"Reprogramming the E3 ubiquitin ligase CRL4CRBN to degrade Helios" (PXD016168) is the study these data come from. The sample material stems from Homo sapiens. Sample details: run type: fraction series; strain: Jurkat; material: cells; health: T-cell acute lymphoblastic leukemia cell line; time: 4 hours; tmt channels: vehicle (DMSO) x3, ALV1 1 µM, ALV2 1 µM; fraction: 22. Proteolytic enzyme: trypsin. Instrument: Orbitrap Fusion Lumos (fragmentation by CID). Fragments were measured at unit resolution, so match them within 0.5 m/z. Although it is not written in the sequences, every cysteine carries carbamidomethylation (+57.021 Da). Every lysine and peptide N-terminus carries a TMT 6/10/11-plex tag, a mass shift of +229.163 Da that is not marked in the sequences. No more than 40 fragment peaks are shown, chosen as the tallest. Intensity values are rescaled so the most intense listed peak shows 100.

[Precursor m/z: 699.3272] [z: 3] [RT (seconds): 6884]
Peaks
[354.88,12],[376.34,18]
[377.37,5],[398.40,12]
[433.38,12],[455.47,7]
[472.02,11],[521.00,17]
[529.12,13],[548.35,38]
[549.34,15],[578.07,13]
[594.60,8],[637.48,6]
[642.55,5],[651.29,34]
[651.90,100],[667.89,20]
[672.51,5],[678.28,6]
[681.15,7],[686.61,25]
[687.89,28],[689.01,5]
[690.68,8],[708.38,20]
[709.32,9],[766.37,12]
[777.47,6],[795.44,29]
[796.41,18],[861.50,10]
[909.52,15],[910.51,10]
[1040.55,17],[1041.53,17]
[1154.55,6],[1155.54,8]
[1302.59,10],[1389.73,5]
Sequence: YNECLMNFSCN[Deamidated]GK [98%]
Chemical formula: C83[13C]8H140N20[15N]2O28S3
Monoisotopic mass: 2094.9579 Da
Error: +0.9 ppm
Share of listed intensity explained: 52%
Bond coverage: 8 of 12
Protein: CCR4-NOT transcription complex subunit 6-like (CNOT6L, Q96LI5)
Protein positions: 440-452
Taxon: Homo sapiens
Precursor neutral mass: 2094.960 Da
Stretches of unproven order: Y1-L5
Labelled peaks: y3 = 548.35 | b8^2 or y9^2 = 651.29 | y5 = 795.44 | y4 = 708.38 | y1 = 376.34 | b6 = 1040.55 | b6^2 = 521.00 | b5 = 909.52 | y3 13C = 549.34 | b7^2 = 578.07 | y7^2 = 529.12 | y2 = 433.38 | y4^2 = 354.88 | y5^2 = 398.40 | y6^2 = 472.02 | b5 13C = 910.51 | y4 13C = 709.32 | y8^2 = 594.60 | b5^2 = 455.47 | y5-18 = 777.47 | b7 = 1154.55 | y1 13C = 377.37